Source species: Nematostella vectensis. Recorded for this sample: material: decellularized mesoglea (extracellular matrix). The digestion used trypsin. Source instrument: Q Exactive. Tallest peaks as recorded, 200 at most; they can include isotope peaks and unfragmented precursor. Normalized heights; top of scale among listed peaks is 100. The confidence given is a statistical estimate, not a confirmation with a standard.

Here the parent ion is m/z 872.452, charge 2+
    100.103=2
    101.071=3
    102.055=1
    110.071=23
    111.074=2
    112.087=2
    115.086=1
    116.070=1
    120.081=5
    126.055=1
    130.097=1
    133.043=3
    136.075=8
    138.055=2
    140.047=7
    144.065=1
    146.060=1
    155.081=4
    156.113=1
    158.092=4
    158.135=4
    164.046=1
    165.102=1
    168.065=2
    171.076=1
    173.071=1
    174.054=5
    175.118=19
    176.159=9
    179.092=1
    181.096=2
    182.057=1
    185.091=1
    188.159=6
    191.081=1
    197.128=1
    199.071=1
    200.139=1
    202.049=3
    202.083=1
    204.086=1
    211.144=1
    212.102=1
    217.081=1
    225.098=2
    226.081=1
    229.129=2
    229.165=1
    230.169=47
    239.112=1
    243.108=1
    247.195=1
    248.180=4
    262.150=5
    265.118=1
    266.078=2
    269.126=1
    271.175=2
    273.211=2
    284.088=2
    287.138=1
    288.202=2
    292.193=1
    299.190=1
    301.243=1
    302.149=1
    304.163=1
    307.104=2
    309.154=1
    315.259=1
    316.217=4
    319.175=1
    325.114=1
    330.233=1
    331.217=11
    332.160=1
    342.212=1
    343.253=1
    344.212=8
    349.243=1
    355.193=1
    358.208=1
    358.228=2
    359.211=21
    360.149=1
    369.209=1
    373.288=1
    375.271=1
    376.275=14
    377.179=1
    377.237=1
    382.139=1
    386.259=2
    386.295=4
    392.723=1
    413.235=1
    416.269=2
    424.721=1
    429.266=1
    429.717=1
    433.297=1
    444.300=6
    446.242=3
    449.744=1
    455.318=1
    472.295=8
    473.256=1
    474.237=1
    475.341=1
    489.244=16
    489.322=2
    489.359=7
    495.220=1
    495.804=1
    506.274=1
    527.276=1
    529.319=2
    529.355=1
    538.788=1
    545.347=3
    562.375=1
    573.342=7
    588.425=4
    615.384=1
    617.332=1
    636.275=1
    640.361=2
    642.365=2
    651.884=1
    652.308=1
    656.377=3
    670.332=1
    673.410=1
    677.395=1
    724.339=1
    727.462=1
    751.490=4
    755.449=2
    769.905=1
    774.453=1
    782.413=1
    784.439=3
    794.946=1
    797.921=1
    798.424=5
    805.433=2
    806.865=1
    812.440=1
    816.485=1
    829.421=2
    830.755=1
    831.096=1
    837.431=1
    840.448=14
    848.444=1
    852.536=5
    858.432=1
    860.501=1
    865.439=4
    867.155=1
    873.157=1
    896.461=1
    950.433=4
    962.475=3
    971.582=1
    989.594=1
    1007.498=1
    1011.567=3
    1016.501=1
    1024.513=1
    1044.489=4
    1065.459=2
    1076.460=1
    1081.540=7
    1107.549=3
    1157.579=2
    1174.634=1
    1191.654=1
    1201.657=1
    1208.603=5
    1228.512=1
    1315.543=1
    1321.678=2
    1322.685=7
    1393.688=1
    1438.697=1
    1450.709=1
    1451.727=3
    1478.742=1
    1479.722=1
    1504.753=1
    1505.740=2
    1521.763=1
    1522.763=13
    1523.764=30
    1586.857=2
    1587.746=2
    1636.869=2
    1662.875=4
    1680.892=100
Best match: [+229.1629]-EITM[+15.9949]QNLYW[+31.9898]LR
Reliability: probable, 85%
Also possible: n/a
Modified residues: a TMT 6/10/11-plex tag on the N-terminus, oxidation on M4 and dioxidation on W9; Molecular formula: C75[13C]4H123N18[15N]O23S; Theoretical neutral mass: 1742.8864 Da; Protein match: Phosphotriesterase-related protein (v1g177083, A7RFA1); Protein positions: 51-61; Measured neutral mass: 1742.889 Da; Residues whose order the peaks leave open: L7-Y8
Fragment matches: 175.118 y1+, 288.202 y2+, 506.274 y3+, 782.413 y5+, 896.461 y6+, 1024.513 y7+, 359.211 b1+, 472.295 b2+, 573.342 b3+, 962.475 b6+, 158.092 y1-NH3+, 271.175 y2-NH3+, 489.244 y3-NH3+, 652.308 y4-NH3+, 1007.498 y7-NH3+, 1107.549 y8-CH4SO+, 1208.603 y9-CH4SO+, 1321.678 y10-CH4SO+, 656.377 b4-CH4SO+, 784.439 b5-CH4SO+, 1011.567 b7-CH4SO+, 331.217 a1+, 444.300 a2+, 545.347 a3+, 840.448 precursor-CH4SO++, 495.220 int. LYW[+31.9898], 101.071 imm. Q, 102.055 imm. E, 112.087 imm. R-NH3, 136.075 imm. Y, 230.169 intact tag